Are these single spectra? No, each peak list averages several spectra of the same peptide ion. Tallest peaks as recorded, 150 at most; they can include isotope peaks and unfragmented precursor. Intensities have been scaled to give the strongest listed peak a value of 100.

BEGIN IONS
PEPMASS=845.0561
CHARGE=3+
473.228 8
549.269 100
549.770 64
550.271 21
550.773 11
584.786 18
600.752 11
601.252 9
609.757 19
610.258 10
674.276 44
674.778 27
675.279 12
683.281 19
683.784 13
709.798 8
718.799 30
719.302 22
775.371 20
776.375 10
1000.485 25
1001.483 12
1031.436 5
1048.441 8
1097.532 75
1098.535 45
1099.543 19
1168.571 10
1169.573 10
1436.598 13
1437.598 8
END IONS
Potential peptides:
1. TAGSGVNTDSSASTEAPPQPVETSDK (60%)
Assignments:
473.228 → b6
549.269 → y10++
549.770 → y10++ iso1
550.271 → y10++ iso2
550.773 → y10++ iso3
584.786 → y11++
775.371 → y7
776.375 → y7 iso1
1000.485 → y9
1001.483 → y9 iso1
1048.441 → b12
1097.532 → y10
1098.535 → y10 iso1
1099.543 → y10 iso2
1168.571 → y11
1169.573 → y11 iso1
1436.598 → b16
1437.598 → b16 iso1

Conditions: The sample was prepared from Zea mays. The method of fragmentation was CID.